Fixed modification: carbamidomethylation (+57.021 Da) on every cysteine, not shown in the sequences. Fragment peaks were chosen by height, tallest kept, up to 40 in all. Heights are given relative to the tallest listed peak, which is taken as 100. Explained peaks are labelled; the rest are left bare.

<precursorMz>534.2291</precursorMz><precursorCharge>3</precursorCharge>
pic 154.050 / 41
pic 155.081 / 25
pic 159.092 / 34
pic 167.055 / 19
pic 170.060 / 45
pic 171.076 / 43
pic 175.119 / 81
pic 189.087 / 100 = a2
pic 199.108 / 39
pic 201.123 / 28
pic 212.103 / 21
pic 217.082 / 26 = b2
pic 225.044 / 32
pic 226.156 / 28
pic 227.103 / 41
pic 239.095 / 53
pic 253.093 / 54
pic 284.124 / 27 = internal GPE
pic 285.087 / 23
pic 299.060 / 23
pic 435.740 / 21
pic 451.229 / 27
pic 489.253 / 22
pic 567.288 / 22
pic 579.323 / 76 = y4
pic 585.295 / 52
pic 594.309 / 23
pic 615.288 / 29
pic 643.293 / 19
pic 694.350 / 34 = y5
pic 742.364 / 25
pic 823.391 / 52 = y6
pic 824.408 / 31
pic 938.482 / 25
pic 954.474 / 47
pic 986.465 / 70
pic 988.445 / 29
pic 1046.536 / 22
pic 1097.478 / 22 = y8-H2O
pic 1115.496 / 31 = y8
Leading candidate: SEDGPEYEDFREK (0.99)
Elemental formula: C68H97N17O28; Monoisotopic mass: 1599.6689 Da; Cleavages seen: 5 of 12; Taxon: Madurella mycetomatis

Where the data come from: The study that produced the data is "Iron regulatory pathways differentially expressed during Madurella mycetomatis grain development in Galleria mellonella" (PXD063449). Organism: Madurella mycetomatis. Sample details: strain: MM55; material: mycelia; treatment: iron limitation; time: 7 days; medium: iron-deplete yeast nitrogen base with glucose and glutamine, pH 6.5; extract: SDS lysate, FASP tryptic digest. Cleavage enzyme: trypsin. The instrument was Q Exactive, and the fragmentation method was HCD.